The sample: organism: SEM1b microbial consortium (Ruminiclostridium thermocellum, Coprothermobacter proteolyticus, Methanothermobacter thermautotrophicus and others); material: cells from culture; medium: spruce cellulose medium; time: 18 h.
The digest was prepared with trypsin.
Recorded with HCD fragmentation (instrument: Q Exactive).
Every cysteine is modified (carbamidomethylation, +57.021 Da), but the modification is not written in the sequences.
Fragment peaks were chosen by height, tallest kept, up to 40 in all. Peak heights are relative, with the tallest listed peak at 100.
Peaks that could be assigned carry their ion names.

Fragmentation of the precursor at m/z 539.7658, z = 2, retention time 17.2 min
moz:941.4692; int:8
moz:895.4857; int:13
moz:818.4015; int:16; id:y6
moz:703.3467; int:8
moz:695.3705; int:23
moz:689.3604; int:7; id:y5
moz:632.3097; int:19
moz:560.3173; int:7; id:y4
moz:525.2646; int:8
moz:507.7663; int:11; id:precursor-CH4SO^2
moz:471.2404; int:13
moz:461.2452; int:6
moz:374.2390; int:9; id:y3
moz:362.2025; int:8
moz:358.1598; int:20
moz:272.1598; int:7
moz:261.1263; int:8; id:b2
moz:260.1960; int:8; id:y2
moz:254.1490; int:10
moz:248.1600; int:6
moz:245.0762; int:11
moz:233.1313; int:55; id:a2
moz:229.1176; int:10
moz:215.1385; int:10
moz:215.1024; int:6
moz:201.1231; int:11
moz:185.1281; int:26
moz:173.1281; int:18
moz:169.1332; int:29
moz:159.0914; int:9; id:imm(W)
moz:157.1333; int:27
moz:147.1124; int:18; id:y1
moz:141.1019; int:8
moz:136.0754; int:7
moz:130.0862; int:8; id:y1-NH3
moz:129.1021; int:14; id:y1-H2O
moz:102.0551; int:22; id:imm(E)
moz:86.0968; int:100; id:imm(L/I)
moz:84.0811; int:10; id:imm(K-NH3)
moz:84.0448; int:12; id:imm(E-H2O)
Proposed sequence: M[+15.9949]IEEWNLK
Confidence: 99%
Elemental formula: C48H75N11O15S
Error: +0.5 ppm
Share of listed intensity explained: 50%
Organism: Acetivibrio thermocellus